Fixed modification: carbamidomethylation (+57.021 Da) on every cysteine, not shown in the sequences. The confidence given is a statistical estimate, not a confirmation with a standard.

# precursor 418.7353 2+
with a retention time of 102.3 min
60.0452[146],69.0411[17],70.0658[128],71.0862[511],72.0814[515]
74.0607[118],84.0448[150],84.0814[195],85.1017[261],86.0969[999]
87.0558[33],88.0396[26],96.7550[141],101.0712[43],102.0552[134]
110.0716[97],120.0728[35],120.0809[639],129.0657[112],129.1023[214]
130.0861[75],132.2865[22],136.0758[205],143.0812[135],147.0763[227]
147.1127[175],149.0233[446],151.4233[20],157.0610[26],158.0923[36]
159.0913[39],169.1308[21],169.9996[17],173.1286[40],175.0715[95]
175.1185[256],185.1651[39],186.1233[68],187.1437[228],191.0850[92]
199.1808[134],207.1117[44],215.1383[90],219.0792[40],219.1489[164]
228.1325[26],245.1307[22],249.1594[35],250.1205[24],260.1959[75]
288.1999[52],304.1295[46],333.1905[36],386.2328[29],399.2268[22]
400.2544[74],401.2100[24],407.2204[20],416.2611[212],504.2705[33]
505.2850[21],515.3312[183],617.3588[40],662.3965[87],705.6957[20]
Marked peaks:
60.0452 a1
72.0814 immonium V
84.0448 immonium Q-NH3
86.0969 immonium L/I
101.0712 immonium Q
120.0809 immonium F
147.0763 a2
157.0610 b2-H2O
158.0923 y1-NH3
175.0715 b2
175.1185 y1
228.1325 int. VQ
288.1999 y2
304.1295 b3-H2O
416.2611 y3
515.3312 y4
662.3965 y5
Candidates:
* SSFVQIR 0.99
Mods: none; Formula: C37H61N11O11; Bonds covered: 5 of 6; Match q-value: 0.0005; Source protein: Phosphatidylinositol-3-phosphatase SAC1 (TRIADDRAFT_24656, B3RV87); Residues the ladder does not order: none

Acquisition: The material is from Trichoplax sp. H2. Recorded for this sample: material: whole animals. Digestion enzyme: trypsin. Spectra were acquired by HCD fragmentation; the instrument was Q Exactive.